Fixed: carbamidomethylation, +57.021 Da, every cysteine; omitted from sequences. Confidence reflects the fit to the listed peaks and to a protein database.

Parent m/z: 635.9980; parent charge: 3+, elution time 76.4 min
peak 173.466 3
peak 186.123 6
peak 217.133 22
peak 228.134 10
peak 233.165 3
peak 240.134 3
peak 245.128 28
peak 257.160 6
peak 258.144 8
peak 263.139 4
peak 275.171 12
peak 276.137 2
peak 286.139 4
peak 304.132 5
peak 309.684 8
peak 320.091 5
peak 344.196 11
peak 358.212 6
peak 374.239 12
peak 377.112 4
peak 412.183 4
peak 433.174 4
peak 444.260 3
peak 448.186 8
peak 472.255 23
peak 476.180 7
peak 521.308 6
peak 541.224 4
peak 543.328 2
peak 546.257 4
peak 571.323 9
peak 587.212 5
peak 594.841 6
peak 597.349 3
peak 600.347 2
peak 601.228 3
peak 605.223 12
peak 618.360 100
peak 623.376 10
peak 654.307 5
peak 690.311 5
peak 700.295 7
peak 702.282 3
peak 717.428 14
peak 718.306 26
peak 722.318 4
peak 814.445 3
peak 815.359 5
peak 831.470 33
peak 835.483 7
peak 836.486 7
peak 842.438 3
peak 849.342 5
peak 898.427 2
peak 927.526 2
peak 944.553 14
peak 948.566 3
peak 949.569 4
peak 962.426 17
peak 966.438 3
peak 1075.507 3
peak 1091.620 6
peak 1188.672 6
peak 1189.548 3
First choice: GDM(+15.99)GVEIPFINVPFVQK
Probability correct: 99%
PTMs: oxidation on M3
Chemical formula: C88H136N20O25S
Calculated mass: 1904.9706 Da
Mass error: +0.8 ppm
Share of listed intensity explained: 85%
Bonds covered: 13 of 16
Precursor neutral mass: 1904.972 Da
Marked peaks: internal-PF-CO (217.133) | internal-IN (228.134) | internal-PF (245.128) | y2-H2O (257.160) | y2-NH3 (258.144) | y2 (275.171) | internal-GVE (286.139) | internal-M(+15.99)GV (304.132) | y5++ (309.684) | b3 (320.091) | internal-VPF (344.196) | internal-IPF (358.212) | y3 (374.239) | b4 (377.112) | b5-CH4SO (412.183) | internal-M(+15.99)GVE (433.174) | a5 (448.186) | internal-PFIN (472.255) | b5 (476.180) | y4 (521.308) | b6-CH4SO (541.224) | internal-PFINV (571.323) | b6-H2O (587.212) | y10++ (594.841) | b6 (605.223) | y5 (618.360) | b7-CH4SO (654.307) | a7 (690.311) | b7-H2O (700.295) | y6 (717.428) | b7 (718.306) | y7-NH3 (814.445) | b8 (815.359) | y7 (831.470) | b9-CH4SO (898.427) | y8-NH3 (927.526) | y8 (944.553) | b9 (962.426) | b10 (1075.507) | y9 (1091.620) | y10 (1188.672) | b11 (1189.548)

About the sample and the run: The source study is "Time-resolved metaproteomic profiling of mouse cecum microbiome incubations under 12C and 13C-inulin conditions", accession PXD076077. enzyme=trypsin. Recorded with HCD fragmentation (instrument: Orbitrap Fusion).